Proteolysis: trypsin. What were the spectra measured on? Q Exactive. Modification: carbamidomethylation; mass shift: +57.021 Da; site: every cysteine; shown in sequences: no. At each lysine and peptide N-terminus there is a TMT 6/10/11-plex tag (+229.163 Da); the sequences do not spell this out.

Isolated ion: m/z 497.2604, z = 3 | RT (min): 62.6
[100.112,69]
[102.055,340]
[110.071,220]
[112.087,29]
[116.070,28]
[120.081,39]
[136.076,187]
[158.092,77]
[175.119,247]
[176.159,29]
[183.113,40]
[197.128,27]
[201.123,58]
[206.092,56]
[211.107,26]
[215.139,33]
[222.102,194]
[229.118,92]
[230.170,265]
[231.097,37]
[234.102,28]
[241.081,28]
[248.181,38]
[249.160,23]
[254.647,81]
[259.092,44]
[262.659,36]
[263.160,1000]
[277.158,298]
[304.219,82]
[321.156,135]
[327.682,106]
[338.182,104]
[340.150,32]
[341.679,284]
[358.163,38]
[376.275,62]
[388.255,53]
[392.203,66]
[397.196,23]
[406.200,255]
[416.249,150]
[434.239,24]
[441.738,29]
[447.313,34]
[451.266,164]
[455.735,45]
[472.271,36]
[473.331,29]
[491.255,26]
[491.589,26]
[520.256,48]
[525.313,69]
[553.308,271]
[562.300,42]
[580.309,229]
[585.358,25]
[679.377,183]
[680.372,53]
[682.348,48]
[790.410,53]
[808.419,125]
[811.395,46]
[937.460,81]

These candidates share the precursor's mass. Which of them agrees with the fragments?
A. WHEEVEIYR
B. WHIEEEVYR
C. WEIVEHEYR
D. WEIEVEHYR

A
Count the b and y ions that match: 16 for A, 6 for B, 3 for C and 3 for D.

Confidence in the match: 99%
What each peak is: 175.119 is y_1, 338.182 is y_2, 451.266 is y_3, 580.309 is y_4, 679.377 is y_5, 808.419 is y_6, 937.460 is y_7, 416.249 is b_1, 553.308 is b_2, 277.158 is b_2++, 682.348 is b_3, 341.679 is b_3++, 811.395 is b_4, 406.200 is b_4++, 455.735 is b_5++, 520.256 is b_6++, 158.092 is y_1-NH3, 321.156 is y_2-NH3, 434.239 is y_3-NH3, 562.300 is y_4-H2O, 790.410 is y_6-H2O, 397.196 is b_4-H2O++, 388.255 is a_1, 525.313 is a_2, 491.255 is precursor-H2O+++, 491.589 is precursor-NH3+++, 201.123 is int. EV-CO, 211.107 is int. EV-H2O, 229.118 is int. EV, 231.097 is int. EE-CO, 241.081 is int. EE-H2O, 259.092 is int. EE, 340.150 is int. EEV-H2O, 358.163 is int. EEV, 102.055 is imm E, 110.071 is imm H, 112.087 is imm R-NH3, 136.076 is imm Y, 230.170 is intact tag